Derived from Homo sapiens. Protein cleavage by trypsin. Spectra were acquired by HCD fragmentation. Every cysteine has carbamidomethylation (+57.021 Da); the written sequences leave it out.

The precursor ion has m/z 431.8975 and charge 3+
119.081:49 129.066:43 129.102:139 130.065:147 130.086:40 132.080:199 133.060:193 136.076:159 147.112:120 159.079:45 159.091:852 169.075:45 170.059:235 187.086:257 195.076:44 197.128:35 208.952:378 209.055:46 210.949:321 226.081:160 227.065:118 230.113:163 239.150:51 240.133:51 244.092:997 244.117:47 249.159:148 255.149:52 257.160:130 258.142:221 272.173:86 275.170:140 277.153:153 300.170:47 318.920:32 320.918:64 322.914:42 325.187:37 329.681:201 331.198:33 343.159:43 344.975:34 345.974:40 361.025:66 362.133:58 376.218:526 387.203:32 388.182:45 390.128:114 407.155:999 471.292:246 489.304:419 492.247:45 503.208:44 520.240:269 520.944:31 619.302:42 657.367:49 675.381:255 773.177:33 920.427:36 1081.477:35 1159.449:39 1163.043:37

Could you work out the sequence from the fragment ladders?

The precursor at m/z 431.8975, charge 3+, has a neutral mass of 1292.671 Da.

Reading from the C-terminal end, the y series starts at water plus a proton (19.018):
y1 147.112: +128.094 = K
y2 275.170: +128.058 = Q
y3 376.218: +101.048 = T
y4 489.304: +113.086 = L/I
y5 675.381: +186.077 = W
The gap from the last y ion to the whole peptide (MH+) is 618.30, which corresponds to an unassigned stretch

b ions, from the N-terminus, starting at a proton (1.007):
b2 244.092: +243.085 = tentatively D + Q, or E + N, or G + W, order unknown
b3 407.155: +163.063 = Y
b4 520.240: +113.085 = L/I
b5 619.302: +99.062 = V

Partial sequence: [243.085]YLVWLTQK. Each L may be isoleucine.

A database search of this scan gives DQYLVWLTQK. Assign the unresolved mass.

243.085: DQ, 243.086 by calculation
Total: 1292.676 Da calculated, 1292.671 Da from the precursor.

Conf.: 99%
Explained peaks: y1-H2O (129.10) | y1-NH3 (130.09) | imm Y (136.08) | y1 (147.11) | imm W (159.09) | b2-H2O (226.08) | b2-NH3 (227.07) | int(TQ) (230.11) | b2 (244.09) | int(YL-CO) (249.16) | y2-H2O (257.16) | y2-NH3 (258.14) | int(WL-CO) (272.17) | y2 (275.17) | int(YL) (277.15) | int(WL) (300.17) | y5-NH3²⁺ (329.68) | y3 (376.22) | b3-NH3 (390.13) | b3 (407.16) | y4-H2O (471.29) | y4 (489.30) | a4 (492.25) | b4-NH3 (503.21) | b4 (520.24) | b5 (619.30) | y5-H2O (657.37) | y5 (675.38)